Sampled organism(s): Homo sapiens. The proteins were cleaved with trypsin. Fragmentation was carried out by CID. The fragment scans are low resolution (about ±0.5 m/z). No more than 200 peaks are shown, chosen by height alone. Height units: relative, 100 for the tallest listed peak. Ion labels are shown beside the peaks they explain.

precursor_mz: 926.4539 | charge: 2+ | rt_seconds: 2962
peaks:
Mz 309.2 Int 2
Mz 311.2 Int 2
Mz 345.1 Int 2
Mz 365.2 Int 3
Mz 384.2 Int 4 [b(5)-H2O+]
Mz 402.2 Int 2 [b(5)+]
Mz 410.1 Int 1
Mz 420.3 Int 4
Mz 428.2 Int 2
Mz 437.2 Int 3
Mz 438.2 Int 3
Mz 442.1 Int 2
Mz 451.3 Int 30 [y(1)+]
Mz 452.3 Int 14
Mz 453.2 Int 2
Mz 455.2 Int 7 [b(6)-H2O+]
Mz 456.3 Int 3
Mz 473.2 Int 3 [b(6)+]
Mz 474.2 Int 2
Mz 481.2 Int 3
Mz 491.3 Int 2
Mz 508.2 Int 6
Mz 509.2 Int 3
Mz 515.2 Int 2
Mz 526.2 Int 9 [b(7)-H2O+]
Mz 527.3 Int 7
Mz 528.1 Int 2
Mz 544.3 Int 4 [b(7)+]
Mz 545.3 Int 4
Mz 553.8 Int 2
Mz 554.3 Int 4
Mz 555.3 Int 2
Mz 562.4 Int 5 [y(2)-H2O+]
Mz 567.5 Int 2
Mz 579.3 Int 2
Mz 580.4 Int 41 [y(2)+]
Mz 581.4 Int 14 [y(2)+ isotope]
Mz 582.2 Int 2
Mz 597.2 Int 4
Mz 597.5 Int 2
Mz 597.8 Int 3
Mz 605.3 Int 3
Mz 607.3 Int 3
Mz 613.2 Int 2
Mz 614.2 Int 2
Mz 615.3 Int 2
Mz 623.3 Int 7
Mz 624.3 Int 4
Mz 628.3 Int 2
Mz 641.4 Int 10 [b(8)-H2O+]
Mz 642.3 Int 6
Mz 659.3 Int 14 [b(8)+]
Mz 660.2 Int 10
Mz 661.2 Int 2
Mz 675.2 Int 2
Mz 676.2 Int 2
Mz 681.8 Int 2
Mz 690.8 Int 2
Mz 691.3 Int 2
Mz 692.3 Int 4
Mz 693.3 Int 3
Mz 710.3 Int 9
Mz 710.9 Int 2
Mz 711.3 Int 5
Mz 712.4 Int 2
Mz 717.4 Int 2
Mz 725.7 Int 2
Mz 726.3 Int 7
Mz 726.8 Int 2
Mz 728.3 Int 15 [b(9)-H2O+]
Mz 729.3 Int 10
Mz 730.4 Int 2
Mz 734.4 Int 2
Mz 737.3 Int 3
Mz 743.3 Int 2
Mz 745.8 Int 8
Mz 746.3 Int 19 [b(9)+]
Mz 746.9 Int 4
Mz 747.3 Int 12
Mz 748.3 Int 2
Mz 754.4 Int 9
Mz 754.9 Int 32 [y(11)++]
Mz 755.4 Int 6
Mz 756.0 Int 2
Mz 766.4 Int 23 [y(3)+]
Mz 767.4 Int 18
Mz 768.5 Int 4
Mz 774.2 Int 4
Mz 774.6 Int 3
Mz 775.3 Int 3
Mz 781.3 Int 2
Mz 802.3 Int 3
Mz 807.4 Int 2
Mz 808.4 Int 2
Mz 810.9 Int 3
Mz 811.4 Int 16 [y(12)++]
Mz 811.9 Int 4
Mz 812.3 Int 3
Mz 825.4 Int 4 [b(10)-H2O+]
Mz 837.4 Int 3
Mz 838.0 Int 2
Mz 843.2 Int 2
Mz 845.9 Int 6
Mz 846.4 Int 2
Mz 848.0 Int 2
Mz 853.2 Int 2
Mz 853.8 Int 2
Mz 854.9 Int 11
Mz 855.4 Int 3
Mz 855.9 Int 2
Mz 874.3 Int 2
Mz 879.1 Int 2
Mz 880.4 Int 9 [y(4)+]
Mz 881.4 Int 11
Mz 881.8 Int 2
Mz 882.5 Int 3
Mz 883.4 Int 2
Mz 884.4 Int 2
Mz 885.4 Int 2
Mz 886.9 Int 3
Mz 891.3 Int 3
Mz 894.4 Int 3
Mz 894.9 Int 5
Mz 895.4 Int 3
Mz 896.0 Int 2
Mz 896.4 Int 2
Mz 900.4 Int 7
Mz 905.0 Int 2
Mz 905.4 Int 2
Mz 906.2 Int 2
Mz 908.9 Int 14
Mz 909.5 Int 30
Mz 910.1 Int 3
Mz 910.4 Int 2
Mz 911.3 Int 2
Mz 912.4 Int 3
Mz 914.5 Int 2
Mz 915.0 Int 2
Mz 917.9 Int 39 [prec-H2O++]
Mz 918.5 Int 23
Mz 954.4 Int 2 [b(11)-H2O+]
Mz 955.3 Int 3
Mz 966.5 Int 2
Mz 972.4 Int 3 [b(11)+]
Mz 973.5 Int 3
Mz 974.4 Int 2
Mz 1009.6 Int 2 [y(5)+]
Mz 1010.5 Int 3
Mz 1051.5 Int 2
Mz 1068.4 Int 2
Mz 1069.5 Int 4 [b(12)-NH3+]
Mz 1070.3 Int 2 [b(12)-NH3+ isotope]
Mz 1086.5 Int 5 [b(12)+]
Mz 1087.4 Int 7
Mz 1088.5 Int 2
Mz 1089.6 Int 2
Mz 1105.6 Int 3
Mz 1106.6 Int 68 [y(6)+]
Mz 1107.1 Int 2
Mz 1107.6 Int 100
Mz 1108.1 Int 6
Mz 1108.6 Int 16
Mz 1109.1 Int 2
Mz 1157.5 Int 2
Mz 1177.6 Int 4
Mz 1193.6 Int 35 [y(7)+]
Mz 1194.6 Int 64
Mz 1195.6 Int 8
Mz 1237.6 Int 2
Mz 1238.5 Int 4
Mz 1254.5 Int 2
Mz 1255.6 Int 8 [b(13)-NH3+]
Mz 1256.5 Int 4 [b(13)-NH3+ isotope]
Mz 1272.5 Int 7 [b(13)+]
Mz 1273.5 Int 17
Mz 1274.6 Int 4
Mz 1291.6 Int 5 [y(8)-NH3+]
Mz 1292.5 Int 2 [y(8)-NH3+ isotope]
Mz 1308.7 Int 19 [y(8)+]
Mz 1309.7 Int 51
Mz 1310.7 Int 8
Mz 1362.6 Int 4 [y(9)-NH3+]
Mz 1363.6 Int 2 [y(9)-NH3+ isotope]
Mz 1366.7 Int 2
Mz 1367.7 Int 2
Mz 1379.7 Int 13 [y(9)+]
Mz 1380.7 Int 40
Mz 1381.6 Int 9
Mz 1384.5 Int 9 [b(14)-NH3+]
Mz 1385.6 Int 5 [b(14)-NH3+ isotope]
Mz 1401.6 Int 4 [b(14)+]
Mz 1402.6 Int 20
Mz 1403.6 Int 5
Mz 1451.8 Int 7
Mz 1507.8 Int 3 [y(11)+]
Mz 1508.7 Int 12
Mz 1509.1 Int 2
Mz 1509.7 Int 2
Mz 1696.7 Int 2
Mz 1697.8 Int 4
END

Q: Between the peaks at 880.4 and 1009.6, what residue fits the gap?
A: The gap amounts to 129.2; the matching residue is glutamate (E) at residue mass 129.0.

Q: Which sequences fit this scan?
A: {"SGSIGAADSPENWEK[+304.2071]": "99%"}